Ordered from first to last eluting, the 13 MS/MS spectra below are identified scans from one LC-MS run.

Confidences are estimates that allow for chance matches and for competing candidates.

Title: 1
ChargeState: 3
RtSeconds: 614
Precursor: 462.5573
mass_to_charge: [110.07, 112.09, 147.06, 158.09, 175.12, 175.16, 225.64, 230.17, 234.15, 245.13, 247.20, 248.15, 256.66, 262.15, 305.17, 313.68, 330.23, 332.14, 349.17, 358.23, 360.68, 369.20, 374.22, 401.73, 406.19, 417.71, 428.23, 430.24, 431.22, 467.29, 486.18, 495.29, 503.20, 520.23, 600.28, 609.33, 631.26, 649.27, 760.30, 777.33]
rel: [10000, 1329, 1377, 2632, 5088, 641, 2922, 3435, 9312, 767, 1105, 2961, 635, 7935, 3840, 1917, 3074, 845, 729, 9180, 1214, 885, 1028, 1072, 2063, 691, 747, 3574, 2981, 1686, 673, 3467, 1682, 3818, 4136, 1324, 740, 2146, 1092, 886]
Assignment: [+229.1629]-QHNQENGC[+71.0371]R 0.90
Source protein: HAUS augmin-like complex subunit 6 (HAUS6, Q7Z4H7)
What each peak is:
110.07 → imm(H)
358.23 → b1
175.12 → y1
305.17 → b3++
520.23 → y4
495.29 → b2
230.17 → cleaved tag
330.23 → a1
248.15 → b2++
158.09 → y1-NH3
649.27 → y5
406.19 → y3
467.29 → a2
503.20 → y4-NH3
112.09 → imm(R-NH3)
609.33 → b3
360.68 → b4-NH3++
760.30 → y6-NH3
777.33 → y6
369.20 → b4++
332.14 → y2-NH3
631.26 → y5-H2O
349.17 → y2

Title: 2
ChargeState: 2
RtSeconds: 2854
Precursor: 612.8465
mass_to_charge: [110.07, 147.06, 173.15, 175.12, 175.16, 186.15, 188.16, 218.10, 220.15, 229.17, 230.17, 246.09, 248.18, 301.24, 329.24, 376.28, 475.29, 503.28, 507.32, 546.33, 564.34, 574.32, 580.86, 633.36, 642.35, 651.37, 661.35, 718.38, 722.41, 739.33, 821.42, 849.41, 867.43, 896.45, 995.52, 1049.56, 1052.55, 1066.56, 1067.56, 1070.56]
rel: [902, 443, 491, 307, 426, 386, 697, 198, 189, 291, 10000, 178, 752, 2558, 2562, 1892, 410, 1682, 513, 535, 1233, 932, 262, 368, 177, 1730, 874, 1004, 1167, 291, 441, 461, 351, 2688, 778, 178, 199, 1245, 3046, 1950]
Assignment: [+229.1629]-VC[+71.0371]ASGMK[+229.1629] 0.90
Source protein: Acetyl-CoA acetyltransferase, mitochondrial (ACAT1, P24752)
What each peak is:
230.17 → cleaved tag
896.45 → y6
329.24 → b1
301.24 → a1
376.28 → y1
651.37 → y4
503.28 → b2
564.34 → y3
722.41 → y5
718.38 → b5
574.32 → b3
661.35 → b4
546.33 → a3
507.32 → y2
849.41 → b6
821.42 → a6
475.29 → a2
633.36 → y4-H2O
218.10 → C[+71.0371]A-CO internal
246.09 → C[+71.0371]A internal

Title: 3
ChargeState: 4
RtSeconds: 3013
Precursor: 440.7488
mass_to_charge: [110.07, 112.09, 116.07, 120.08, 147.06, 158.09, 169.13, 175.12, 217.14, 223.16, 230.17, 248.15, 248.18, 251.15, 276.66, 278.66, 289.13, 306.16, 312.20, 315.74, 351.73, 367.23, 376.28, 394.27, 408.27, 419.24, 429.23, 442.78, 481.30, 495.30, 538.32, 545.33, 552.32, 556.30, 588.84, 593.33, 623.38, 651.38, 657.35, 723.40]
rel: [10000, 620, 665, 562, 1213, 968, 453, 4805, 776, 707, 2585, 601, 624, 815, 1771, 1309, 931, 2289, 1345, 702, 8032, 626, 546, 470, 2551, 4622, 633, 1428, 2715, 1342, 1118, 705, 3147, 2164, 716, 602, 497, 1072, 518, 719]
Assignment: [+229.1629]-K[+229.1629]DLC[+71.0371]NTHLMR 0.90
Source protein: DNA-dependent protein kinase catalytic subunit (PRKDC, P78527)
What each peak is:
110.07 → imm(H)
351.73 → b2++
175.12 → y1
419.24 → y3
552.32 → b5++
230.17 → cleaved tag
408.27 → b3++
306.16 → y2
556.30 → y4
495.30 → b4++
278.66 → y4++
158.09 → y1-NH3
289.13 → y2-NH3
251.15 → HL internal
223.16 → HL-CO internal
112.09 → imm(R-NH3)
657.35 → y5

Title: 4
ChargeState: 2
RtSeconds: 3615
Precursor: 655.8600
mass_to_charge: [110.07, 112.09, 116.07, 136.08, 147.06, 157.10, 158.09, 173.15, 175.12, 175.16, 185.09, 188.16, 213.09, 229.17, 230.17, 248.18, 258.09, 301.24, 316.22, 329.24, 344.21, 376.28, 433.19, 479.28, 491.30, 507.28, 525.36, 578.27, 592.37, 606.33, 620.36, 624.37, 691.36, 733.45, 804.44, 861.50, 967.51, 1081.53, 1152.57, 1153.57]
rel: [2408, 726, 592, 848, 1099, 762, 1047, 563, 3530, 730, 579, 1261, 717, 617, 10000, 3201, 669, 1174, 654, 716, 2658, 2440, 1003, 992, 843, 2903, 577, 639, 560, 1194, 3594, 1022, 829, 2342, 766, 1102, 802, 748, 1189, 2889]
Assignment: [+229.1629]-NYLLQC[+71.0371]TR 0.90
Source protein: Vacuolar protein sorting-associated protein 35 (VPS35, Q96QK1)
What each peak is:
230.17 → cleaved tag
620.36 → b3
175.12 → y1
507.28 → b2
344.21 → b1
733.45 → b4
861.50 → b5
158.09 → y1-NH3
433.19 → y3-NH3
479.28 → a2
136.08 → imm(Y)
691.36 → y5
967.51 → y7
804.44 → y6
112.09 → imm(R-NH3)
316.22 → a1
578.27 → y4
592.37 → a3

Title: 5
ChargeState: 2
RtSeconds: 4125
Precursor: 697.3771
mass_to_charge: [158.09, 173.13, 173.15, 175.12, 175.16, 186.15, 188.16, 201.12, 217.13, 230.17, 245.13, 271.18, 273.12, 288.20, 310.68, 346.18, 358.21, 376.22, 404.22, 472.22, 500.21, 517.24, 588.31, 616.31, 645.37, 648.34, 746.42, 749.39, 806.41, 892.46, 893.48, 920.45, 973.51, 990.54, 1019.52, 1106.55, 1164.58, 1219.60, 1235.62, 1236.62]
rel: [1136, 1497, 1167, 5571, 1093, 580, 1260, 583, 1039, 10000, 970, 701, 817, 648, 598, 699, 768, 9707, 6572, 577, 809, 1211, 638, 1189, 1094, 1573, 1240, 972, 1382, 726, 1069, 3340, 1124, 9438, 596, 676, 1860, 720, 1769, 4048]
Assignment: [+229.1629]-C[+71.0371]PFTGNVSIR 0.90
Source protein: Small ribosomal subunit protein uS17 (RPS11, P62280)
What each peak is:
230.17 → cleaved tag
376.22 → a1
990.54 → y9
404.22 → b1
175.12 → y1
920.45 → b6
648.34 → b3
173.13 → SI-CO internal
806.41 → b5
746.42 → y7
517.24 → PFTGN internal
616.31 → PFTGNV internal
158.09 → y1-NH3
973.51 → y9-NH3
645.37 → y6
893.48 → y8
217.13 → PF-CO internal
749.39 → b4
245.13 → PF internal
273.12 → TGN internal
358.21 → y3-NH3
892.46 → a6
271.18 → y2-NH3
346.18 → PFT internal
1106.55 → b8
288.20 → y2
1019.52 → b7
201.12 → SI internal

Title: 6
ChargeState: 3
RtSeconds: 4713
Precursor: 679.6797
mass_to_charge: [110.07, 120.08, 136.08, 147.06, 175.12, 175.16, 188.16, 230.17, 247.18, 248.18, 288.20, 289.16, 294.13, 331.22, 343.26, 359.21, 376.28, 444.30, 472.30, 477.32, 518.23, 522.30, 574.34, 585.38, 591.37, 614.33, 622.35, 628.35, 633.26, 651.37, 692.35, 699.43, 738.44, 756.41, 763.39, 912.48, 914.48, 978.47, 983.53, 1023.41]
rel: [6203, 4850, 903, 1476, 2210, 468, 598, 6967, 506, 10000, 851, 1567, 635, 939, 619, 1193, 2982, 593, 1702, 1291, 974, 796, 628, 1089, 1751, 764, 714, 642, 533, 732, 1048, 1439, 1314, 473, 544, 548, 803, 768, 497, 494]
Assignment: [+229.1629]-M[+15.9949]VSEAGTGFC[+71.0371]FNTK[+229.1629] 0.90
Source protein: Large ribosomal subunit protein bL33m (MRPL33, O75394)
What each peak is:
230.17 → cleaved tag
120.08 → imm(F)
376.28 → y1
591.37 → y3
738.44 → y4
477.32 → y2
692.35 → b4
914.48 → b8-CH4SO
978.47 → b8
628.35 → b4-CH4SO
574.34 → y3-NH3
912.48 → y5
763.39 → b5
756.41 → b6-CH4SO

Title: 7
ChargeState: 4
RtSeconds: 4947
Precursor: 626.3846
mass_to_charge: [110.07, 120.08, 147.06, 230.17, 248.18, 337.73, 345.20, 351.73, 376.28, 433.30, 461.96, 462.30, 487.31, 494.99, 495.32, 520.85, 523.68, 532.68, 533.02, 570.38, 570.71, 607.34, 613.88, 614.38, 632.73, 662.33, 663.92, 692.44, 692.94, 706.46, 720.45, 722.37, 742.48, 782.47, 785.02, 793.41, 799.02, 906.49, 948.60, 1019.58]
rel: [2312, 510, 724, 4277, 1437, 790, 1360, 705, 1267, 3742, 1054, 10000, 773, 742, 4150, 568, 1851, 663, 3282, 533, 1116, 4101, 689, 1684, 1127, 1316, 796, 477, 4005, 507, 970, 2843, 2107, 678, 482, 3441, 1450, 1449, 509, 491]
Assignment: [+229.1629]-DK[+229.1629]PLK[+229.1629]DVIIADC[+71.0371]GK[+229.1629] 0.90
Source protein: Peptidyl-prolyl cis-trans isomerase B (PPIB, P23284)
What each peak is:
462.30 → b6+++
230.17 → cleaved tag
495.32 → b7+++
607.34 → y3
692.94 → b6++
433.30 → y2
793.41 → y5
533.02 → b8+++
722.37 → y4
742.48 → b7++
799.02 → b8++
906.49 → y6
345.20 → b1
376.28 → y1
632.73 → b11+++
570.71 → b9+++
351.73 → b2++
948.60 → b11++
1019.58 → y7

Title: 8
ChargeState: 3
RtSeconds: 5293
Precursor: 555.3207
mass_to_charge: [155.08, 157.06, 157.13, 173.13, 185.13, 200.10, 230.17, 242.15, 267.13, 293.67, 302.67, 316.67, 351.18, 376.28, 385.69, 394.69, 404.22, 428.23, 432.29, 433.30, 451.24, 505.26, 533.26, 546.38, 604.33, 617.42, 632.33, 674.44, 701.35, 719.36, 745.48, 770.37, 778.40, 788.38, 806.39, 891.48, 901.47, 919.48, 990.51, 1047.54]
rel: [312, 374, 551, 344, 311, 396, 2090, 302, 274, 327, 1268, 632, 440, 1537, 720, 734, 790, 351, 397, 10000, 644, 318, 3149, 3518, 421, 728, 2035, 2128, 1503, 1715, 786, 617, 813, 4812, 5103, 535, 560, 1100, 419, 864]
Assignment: [+229.1629]-C[+71.0371]EVSSLAGALGK[+229.1629] 0.90
Source protein: Nucleolar protein 11 (NOL11, Q9H8H0)
What each peak is:
433.30 → y2
806.39 → b5
788.38 → b5-H2O
546.38 → y3
533.26 → b2
674.44 → y5
230.17 → cleaved tag
632.33 → b3
719.36 → b4
376.28 → y1
701.35 → b4-H2O
919.48 → b6
1047.54 → b8
778.40 → a5
404.22 → b1
745.48 → y6
617.42 → y4
901.47 → b6-H2O
157.13 → LA-CO internal
891.48 → a6
604.33 → a3
990.51 → b7
200.10 → AGA internal
505.26 → a2
185.13 → LA internal
242.15 → LAG internal

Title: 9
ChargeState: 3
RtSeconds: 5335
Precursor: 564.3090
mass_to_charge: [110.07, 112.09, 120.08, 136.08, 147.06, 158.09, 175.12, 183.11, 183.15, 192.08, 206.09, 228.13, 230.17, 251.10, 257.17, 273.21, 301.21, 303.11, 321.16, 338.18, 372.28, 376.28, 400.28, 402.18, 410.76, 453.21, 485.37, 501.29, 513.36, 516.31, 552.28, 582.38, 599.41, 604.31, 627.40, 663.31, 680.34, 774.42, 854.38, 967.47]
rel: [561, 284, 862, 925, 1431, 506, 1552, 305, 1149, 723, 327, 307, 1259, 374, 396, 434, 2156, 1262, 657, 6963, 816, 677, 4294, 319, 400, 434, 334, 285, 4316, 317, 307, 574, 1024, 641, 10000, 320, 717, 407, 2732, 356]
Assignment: [+229.1629]-AVLNPLC[+71.0371]QVDYR 0.90
What each peak is:
627.40 → b4
338.18 → y2
513.36 → b3
400.28 → b2
854.38 → y6
301.21 → b1
175.12 → y1
303.11 → C[+71.0371]Q internal
230.17 → cleaved tag
599.41 → a4
136.08 → imm(Y)
372.28 → a2
680.34 → y5
321.16 → y2-NH3
158.09 → y1-NH3
273.21 → a1
453.21 → y3
967.47 → y7
485.37 → a3
663.31 → y5-NH3
402.18 → C[+71.0371]QV internal
228.13 → LN internal
552.28 → y4
112.09 → imm(R-NH3)

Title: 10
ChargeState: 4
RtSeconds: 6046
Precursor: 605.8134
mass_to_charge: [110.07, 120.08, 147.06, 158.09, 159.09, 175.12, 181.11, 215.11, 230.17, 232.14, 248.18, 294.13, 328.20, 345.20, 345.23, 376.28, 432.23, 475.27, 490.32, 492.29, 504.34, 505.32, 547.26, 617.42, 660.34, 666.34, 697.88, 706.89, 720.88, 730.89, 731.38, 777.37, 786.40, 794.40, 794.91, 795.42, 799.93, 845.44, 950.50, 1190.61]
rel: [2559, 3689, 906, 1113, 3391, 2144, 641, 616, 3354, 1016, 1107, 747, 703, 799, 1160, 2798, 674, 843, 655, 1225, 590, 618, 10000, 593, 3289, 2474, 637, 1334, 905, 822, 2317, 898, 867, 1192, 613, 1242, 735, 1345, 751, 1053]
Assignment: [+229.1629]-DSDLATQNRPLWQC[+71.0371]FLGR 0.90
Source protein: Sister chromatid cohesion protein PDS5 homolog A (PDS5A, Q29RF7)
What each peak is:
547.26 → b3
120.08 → imm(F)
159.09 → imm(W)
230.17 → cleaved tag
660.34 → b4
666.34 → y5
731.38 → b5
175.12 → y1
845.44 → y13++
492.29 → y4
794.40 → y6
345.23 → y3
158.09 → y1-NH3
1190.61 → y9
232.14 → y2
720.88 → b11++
777.37 → y6-NH3
786.40 → y12-NH3++
475.27 → y4-NH3
730.89 → y11++
345.20 → b1
328.20 → y3-NH3
432.23 → b2
215.11 → y2-NH3
794.91 → y12++

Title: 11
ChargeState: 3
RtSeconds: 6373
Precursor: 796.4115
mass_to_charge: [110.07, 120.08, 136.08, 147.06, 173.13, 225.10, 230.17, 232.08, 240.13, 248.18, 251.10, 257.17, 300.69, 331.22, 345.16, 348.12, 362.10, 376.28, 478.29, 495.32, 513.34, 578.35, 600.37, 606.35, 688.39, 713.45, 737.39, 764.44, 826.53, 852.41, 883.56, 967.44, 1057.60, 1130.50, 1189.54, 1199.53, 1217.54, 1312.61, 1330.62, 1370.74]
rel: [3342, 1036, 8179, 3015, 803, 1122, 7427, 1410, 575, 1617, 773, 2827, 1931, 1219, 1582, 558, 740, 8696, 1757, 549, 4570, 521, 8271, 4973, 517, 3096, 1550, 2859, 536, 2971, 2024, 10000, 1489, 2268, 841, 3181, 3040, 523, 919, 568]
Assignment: [+229.1629]-TFQMDDYSLC[+71.0371]GLISHK[+229.1629] 0.90
Source protein: von Willebrand factor A domain-containing protein 5A (VWA5A, O00534)
What each peak is:
967.44 → b6
376.28 → y1
600.37 → y3
136.08 → imm(Y)
230.17 → cleaved tag
606.35 → b3
513.34 → y2
110.07 → imm(H)
1199.53 → b8-H2O
713.45 → y4
1217.54 → b8
852.41 → b5
257.17 → y2++
1130.50 → b7
883.56 → y6
300.69 → y3++
478.29 → b2
345.16 → LC[+71.0371]G internal
737.39 → b4
1057.60 → y7
232.08 → C[+71.0371]G internal
331.22 → b1
225.10 → SH internal
120.08 → imm(F)
1330.62 → b9
1189.54 → a8
251.10 → YS internal
362.10 → MDD internal
826.53 → y5
1312.61 → b9-H2O
578.35 → a3

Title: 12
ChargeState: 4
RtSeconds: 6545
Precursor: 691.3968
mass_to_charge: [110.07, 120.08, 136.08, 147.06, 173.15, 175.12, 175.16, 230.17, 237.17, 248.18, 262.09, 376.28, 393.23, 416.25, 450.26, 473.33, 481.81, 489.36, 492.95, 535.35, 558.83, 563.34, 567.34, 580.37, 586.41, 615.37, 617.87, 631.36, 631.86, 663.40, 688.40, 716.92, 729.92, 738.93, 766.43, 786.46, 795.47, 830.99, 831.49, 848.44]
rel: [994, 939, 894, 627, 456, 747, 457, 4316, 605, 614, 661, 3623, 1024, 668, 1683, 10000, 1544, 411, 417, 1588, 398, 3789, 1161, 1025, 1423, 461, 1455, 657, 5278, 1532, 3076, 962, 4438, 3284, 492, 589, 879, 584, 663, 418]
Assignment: [+229.1629]-K[+229.1629]FLDGNELTLADC[+71.0371]NLLPK[+229.1629] 0.90
Source protein: Chloride intracellular channel protein 1 (CLIC1, O00299)
What each peak is:
473.33 → y2
631.86 → b7++
729.92 → b9-H2O++
230.17 → cleaved tag
376.28 → y1
738.93 → b9++
688.40 → b8++
481.81 → b4++
586.41 → y3
567.34 → b6++
120.08 → imm(F)
795.47 → b10++
831.49 → b11++ isotope
237.17 → y2++
786.46 → b10-H2O++
830.99 → b11++
558.83 → b6-NH3++

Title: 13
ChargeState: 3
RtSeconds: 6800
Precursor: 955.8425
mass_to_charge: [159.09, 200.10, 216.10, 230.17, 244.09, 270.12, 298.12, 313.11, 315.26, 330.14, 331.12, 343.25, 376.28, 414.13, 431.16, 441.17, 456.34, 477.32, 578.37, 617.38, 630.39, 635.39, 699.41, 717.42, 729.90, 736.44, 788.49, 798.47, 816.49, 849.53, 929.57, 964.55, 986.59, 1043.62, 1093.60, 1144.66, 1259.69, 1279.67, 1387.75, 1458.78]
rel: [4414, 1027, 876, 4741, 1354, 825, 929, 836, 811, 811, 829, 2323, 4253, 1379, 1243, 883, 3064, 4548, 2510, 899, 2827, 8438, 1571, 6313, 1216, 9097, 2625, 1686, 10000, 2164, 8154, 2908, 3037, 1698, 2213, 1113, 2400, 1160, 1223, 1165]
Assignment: [+229.1629]-LLC[+71.0371]SVIGGTDQAQWEDITGTTK[+229.1629] 0.90
Source protein: Ankyrin-1 (ANK1, P16157)
What each peak is:
816.49 → b5
736.44 → y5
635.39 → y4
929.57 → b6
717.42 → b4
230.17 → cleaved tag
477.32 → y2
159.09 → imm(W)
376.28 → y1
456.34 → b2
986.59 → b7
964.55 → y7
630.39 → b3
788.49 → a5
578.37 → y3
1259.69 → b10
343.25 → b1
1093.60 → y8
849.53 → y6
1043.62 → b8
798.47 → b5-H2O
699.41 → b4-H2O
244.09 → DQ internal
431.16 → WED internal
1387.75 → b11
1458.78 → b12
1279.67 → y9
1144.66 → b9
200.10 → QA internal
617.38 → y4-H2O
216.10 → GGT internal
331.12 → GGTD internal
315.26 → a1

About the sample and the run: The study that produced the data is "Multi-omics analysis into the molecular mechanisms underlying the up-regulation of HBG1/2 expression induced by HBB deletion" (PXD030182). Species sampled: Homo sapiens. Experimental condition: strain: HUDEP2; material: cells; mixed conditions: wild type and HBB knockout. Proteolysis: trypsin. Tandem mass spectra were obtained on LTQ Orbitrap by means of HCD fragmentation.